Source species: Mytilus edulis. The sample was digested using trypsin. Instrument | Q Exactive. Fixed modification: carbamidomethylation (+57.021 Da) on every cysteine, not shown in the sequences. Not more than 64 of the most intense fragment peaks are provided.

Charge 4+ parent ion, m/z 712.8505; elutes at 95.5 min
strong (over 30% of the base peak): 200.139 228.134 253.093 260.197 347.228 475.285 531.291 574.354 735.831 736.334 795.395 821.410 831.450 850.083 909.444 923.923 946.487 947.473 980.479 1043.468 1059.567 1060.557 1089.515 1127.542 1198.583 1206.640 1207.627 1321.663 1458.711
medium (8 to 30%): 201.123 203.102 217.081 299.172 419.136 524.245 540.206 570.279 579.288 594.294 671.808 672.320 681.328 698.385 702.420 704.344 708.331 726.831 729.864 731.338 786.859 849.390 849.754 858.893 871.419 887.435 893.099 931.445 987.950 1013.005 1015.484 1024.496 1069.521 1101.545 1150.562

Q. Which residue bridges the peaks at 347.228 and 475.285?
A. Gap of 128.057 observed, consistent with residue mass 128.059 for glutamine (Q).

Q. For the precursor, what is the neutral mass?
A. 2847.373 Da, from (m/z − 1.00728) × 4.

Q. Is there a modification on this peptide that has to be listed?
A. Nope.

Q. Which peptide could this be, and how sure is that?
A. ATESDAHLSHVLEHDFLDEQVQSIK
Chance of being right: 99%

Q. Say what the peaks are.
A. 946.49 y8+; 1059.57 y9+; 347.23 y3+; 1321.66 y11+; 831.45 y7+; 850.08 y22+++ isotope; 475.29 y4+; 260.20 y2+; 574.35 y5+; 1206.64 y10+; 1458.71 y12+; 849.75 y22+++; 729.86 y12++; 702.42 y6+

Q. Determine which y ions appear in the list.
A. y2, y3, y4, y5, y6, y7, y8, y9, y10, y11, y12 and y22.